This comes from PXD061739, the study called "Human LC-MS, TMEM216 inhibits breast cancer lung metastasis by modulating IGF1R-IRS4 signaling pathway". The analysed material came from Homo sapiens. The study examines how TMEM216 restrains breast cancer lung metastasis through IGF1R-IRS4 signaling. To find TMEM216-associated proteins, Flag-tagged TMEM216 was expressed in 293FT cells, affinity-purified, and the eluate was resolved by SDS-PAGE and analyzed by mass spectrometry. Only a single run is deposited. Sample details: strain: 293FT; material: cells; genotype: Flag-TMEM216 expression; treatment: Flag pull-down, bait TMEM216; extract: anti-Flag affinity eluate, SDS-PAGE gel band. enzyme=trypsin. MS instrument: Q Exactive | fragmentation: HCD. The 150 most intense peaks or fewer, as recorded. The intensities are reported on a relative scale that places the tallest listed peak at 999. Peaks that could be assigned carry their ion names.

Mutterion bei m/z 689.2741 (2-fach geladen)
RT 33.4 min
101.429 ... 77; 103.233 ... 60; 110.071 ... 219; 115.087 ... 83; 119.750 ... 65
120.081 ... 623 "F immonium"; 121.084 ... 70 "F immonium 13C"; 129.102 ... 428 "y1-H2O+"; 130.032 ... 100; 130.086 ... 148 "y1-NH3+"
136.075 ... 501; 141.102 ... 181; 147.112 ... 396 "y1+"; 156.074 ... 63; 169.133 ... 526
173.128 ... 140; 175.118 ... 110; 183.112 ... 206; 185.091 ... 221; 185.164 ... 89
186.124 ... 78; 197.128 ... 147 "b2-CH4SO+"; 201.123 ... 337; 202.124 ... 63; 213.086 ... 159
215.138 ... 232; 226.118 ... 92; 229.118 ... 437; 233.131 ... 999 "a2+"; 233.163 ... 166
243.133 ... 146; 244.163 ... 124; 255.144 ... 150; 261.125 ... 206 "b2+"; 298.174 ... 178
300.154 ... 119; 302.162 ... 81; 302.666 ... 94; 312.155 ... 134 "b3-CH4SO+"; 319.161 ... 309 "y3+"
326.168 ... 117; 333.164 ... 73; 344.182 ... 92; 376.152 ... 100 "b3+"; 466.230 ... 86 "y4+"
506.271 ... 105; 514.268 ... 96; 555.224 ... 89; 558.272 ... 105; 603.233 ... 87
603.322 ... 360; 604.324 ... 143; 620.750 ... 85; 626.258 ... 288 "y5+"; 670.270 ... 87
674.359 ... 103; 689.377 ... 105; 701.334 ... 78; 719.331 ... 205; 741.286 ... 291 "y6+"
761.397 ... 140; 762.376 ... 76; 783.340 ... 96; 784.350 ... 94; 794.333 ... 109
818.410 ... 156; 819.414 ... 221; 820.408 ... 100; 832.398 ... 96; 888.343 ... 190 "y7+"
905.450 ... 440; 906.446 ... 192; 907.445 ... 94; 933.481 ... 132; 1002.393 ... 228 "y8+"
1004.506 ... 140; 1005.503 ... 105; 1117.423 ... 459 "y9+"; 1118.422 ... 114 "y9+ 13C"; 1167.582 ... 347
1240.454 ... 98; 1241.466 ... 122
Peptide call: M[Oxidation]LDNFDC[Carbamidomethyl]FGDK
How sure: 99%
Modified residues: oxidation on M1 and carbamidomethylation on C7
Elemental formula: C58H84N14O21S2
Mass error: -2.9 ppm
Cleavages seen: 8 of 10
Protein match: Condensin complex subunit 1 (NCAPD2, Q15021)
Organism: Homo sapiens
Precursor neutral mass: 1376.534 Da